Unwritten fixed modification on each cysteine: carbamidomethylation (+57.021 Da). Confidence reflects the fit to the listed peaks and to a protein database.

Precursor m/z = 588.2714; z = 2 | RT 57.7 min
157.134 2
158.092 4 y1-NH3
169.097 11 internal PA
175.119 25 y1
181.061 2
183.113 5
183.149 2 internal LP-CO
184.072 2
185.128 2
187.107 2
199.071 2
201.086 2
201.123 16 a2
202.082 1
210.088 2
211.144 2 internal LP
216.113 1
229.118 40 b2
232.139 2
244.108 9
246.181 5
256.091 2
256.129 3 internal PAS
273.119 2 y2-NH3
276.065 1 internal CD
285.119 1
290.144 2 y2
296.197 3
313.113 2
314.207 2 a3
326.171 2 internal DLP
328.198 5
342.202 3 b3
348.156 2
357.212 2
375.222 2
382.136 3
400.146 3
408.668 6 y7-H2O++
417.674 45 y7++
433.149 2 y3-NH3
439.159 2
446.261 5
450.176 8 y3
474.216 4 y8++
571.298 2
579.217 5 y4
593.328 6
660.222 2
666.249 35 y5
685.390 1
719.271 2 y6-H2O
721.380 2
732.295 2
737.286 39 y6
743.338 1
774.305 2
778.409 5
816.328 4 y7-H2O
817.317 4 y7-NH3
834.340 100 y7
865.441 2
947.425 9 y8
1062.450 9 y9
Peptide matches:
  IDLPASECDR (0.99)
Modified residues: only the fixed ones
Calculated monoisotopic mass: 1174.5288 Da
Precursor error: -0.5 ppm
Explained intensity: 80%
Protein: Elongation factor 4 (lepA, Q5LUS0)
Position in protein: 136-145
Precursor neutral mass: 1174.528 Da

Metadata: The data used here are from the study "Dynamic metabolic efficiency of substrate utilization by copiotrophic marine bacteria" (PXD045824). Organisms in this study: Alteromonas macleodii and Ruegeria pomeroyi DSS-3. Sample details: strain: DSS-3; material: cells; medium: acetate. Proteins were cut into peptides with trypsin. Mass spectrometer: Orbitrap Fusion.